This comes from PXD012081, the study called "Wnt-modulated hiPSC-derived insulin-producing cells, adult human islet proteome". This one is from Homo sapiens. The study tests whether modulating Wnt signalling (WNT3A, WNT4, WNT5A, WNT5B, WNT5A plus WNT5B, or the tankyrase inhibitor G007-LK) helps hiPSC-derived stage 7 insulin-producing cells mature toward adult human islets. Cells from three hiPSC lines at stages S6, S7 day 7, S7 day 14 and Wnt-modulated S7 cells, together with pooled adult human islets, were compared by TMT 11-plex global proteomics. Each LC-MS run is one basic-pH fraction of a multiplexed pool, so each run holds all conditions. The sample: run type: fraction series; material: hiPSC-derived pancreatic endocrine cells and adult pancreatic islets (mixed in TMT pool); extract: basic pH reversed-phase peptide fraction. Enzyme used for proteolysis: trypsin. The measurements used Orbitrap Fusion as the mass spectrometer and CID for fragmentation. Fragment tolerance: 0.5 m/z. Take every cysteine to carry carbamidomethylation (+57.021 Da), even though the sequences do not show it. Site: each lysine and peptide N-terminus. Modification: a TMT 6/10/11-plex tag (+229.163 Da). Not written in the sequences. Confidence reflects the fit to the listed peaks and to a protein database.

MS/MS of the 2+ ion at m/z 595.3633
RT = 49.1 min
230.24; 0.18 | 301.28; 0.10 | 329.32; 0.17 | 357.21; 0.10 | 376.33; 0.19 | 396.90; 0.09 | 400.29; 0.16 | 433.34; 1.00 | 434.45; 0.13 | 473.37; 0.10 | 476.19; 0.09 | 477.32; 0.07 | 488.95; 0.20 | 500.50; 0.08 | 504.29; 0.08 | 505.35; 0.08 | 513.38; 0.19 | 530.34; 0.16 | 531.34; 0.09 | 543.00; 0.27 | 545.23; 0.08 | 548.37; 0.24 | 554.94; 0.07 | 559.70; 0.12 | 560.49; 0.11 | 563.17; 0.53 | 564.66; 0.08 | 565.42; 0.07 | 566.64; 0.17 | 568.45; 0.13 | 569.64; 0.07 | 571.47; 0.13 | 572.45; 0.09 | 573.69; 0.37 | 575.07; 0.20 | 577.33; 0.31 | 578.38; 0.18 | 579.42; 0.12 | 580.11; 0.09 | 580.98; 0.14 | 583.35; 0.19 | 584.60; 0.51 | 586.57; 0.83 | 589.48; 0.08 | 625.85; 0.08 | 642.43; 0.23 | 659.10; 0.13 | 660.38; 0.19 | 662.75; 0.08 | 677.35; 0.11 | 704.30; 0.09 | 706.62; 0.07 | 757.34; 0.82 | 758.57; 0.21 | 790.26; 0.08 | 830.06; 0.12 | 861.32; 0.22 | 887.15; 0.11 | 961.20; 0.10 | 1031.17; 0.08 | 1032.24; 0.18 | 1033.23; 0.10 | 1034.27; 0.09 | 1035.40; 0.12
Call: VALEDGK, very high
Elemental formula: C47[13C]8H94N10[15N]2O16 | Mass error: +0.1 ppm | Bonds covered: 6 of 6 | Protein: Dihydropyrimidinase-related protein 4 (DPYSL4, O14531) | Residues: 452-458 | Precursor neutral mass: 1188.712 Da | Order taken from the database: none
Peak annotations: 301.28 a1, 329.32 b1, 376.33 y1, 400.29 b2, 433.34 y2, 434.45 y2 13C, 513.38 b3, 530.34 y3-H2O, 548.37 y3, 586.57 precursor-H2O²⁺, 642.43 b4, 660.38 y4-NH3, 677.35 y4, 757.34 b5